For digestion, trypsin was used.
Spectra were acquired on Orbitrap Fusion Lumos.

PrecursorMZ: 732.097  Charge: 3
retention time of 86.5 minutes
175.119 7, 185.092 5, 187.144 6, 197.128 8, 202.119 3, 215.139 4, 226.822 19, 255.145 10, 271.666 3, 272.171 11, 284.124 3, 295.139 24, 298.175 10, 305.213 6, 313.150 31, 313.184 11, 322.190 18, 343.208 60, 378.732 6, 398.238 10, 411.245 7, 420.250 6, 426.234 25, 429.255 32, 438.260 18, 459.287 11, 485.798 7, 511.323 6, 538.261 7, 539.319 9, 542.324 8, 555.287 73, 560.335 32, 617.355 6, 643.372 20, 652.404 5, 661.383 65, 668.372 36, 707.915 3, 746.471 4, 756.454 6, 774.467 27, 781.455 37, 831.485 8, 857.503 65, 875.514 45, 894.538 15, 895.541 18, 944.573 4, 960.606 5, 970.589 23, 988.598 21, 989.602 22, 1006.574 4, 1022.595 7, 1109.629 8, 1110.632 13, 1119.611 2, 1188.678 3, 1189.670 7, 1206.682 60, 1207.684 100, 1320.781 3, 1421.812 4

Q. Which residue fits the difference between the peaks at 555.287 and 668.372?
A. Here the gap is 113.085, a match for leucine or isoleucine (L/I) with its residue mass of 113.084.

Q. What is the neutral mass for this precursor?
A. Applying (m/z − 1.00728) × 3 yields 2193.269 Da.

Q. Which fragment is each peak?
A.
| m/z | ion |
|---|---|
| 175.119 | y1 |
| 185.092 | int(PS) |
| 187.144 | int(TI-CO) |
| 197.128 | int(TI-H2O) |
| 215.139 | int(TI) |
| 255.145 | y2-NH3 |
| 272.171 | y2 |
| 284.124 | int(PDA) |
| 295.139 | int(PSQ-H2O) |
| 298.175 | int(IPS) |
| 305.213 | whole tag |
| 313.150 | int(PSQ) |
| 343.208 | y3 |
| 426.234 | int(IPSQ) |
| 459.287 | b2 |
| 538.261 | y5-NH3 |
| 539.319 | int(PSQLL) |
| 542.324 | b3-H2O |
| 555.287 | y5 |
| 560.335 | b3 |
| 643.372 | b4-H2O |
| 652.404 | int(PSQLLL) |
| 661.383 | b4 |
| 668.372 | y6 |
| 746.471 | a5 |
| 756.454 | b5-H2O |
| 774.467 | b5 |
| 781.455 | y7 |
| 857.503 | b6-H2O |
| 875.514 | b6 |
| 894.538 | y8 |
| 960.606 | a7 |
| 970.589 | b7-H2O |
| 988.598 | b7 |
| 989.602 | b7 isotope |
| 1022.595 | y9 |
| 1109.629 | y10 |
| 1188.678 | y11-H2O |
| 1206.682 | y11 |

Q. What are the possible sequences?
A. (+304.21)-PGTTITIPSQLLLPDAPR (confidence 0.99)

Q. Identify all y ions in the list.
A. y1, y2, y3, y5, y6, y7, y8, y9, y10 and y11.

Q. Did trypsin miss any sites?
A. There are none.